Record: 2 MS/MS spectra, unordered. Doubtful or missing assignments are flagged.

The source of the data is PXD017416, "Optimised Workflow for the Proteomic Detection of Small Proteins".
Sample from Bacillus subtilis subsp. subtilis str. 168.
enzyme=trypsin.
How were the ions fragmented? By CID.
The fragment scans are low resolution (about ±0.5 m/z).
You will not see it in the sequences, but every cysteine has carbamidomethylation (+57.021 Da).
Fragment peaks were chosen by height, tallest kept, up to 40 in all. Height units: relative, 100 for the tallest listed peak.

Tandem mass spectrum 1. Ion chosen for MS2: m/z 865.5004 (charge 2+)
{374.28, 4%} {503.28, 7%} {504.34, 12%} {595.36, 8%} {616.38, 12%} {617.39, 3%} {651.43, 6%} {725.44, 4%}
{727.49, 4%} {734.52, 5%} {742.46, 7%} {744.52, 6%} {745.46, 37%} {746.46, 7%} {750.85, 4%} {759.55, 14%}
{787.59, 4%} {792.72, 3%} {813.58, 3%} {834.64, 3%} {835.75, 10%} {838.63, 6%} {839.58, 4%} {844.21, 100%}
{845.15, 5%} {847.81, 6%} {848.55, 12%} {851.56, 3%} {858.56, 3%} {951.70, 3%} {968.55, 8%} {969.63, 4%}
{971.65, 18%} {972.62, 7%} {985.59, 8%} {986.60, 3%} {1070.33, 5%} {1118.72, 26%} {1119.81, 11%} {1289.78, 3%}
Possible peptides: {"VLNNK(carb)FLIELENLK": "75%", "(carb)-VLNNKFLIELENLK": "15%"}
Peak annotations for the first candidate:
y3	374.28
y4	503.28
y5	616.38
y6	745.46
y7	858.56
y8	971.65
y9	1118.72
y10	1289.78
b6	759.55
b8	985.59
y6-18	727.49
b5-17	595.36
b6-17	742.46
b8-17	968.55
y5 iso1	617.39
y6 iso1	746.46
b8-17 iso1	969.63
y8 iso1	972.62
b8 iso1	986.60
y9 iso1	1119.81

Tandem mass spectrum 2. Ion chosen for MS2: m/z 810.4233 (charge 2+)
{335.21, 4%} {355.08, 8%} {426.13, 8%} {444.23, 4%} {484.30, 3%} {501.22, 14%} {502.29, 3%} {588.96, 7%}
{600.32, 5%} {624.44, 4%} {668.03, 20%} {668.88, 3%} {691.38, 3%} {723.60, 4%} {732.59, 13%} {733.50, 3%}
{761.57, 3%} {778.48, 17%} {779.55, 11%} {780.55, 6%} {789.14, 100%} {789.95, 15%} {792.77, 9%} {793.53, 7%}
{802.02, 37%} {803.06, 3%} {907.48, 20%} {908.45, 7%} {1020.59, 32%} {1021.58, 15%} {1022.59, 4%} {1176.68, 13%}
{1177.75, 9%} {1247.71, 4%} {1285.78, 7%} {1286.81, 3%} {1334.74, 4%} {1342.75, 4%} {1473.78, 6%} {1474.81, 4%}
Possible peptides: {"(carb)-LESAGVIESRSLGMK": "85%"}
Modified residues: carbamylation on the N-terminus | Elemental formula: C67H118N20O24S
Peak annotations:
y3	335.21
y6	691.38
y7	778.48
y8	907.48
y9	1020.59
y11	1176.68
y11^2	588.96
y12	1247.71
y12^2	624.44
y13	1334.74
y13^2	668.03
y14^2	732.59
b4	444.23
b5	501.22
b6	600.32
b12	1285.78
b13	1342.75
b14	1473.78
y7-17	761.57
y14-18^2	723.60
b3-18	355.08
b4-18	426.13
b5 iso1	502.29
y7 iso1	779.55
y8 iso1	908.45
y9 iso1	1021.58
y11 iso1	1177.75
b12 iso1	1286.81
b14 iso1	1474.81